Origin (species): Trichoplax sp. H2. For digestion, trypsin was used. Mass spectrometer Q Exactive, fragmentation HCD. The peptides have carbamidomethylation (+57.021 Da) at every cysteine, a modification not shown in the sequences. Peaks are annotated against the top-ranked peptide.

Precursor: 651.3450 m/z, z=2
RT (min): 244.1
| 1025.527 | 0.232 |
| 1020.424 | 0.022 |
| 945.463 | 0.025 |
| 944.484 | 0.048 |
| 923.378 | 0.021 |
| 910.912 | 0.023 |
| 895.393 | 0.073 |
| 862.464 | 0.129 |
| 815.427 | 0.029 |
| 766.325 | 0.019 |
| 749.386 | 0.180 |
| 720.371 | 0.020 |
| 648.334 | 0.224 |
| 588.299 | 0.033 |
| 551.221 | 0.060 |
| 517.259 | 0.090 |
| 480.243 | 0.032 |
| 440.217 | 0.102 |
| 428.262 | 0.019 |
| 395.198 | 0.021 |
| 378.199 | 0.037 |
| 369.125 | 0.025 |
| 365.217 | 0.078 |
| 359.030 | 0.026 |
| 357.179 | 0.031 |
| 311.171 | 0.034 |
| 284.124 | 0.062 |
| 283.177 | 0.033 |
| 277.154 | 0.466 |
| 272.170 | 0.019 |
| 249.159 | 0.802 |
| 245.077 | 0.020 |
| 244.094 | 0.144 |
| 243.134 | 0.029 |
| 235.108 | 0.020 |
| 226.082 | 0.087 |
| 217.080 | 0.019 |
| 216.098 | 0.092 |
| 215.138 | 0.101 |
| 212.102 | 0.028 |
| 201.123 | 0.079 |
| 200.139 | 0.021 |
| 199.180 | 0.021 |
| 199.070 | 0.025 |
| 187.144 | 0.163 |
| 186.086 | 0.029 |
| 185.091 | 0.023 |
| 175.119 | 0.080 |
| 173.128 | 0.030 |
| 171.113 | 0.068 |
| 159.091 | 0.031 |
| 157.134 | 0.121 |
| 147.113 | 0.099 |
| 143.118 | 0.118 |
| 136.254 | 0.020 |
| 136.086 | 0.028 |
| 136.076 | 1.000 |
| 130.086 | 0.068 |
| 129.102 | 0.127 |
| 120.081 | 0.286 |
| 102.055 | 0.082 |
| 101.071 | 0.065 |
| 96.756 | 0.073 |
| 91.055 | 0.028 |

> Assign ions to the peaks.
147.113 -> y1 | 365.217 -> y3 | 480.243 -> y4 | 648.334 -> y6 | 749.386 -> y7 | 862.464 -> y8 | 1025.527 -> y9 | 277.154 -> b2 | 440.217 -> b3 | 129.102 -> y1-18 | 130.086 -> y1-17 | 200.139 -> y2-18 | 201.123 -> y2-17 | 249.159 -> a2 | 187.144 -> internal LT-28 | 215.138 -> internal LT | 284.124 -> internal PAD | 378.199 -> internal YLT | 120.081 -> imm F | 136.076 -> imm Y

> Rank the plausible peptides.
YLYLTPADFAK
Match confidence: firm

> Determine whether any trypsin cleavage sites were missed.
None present.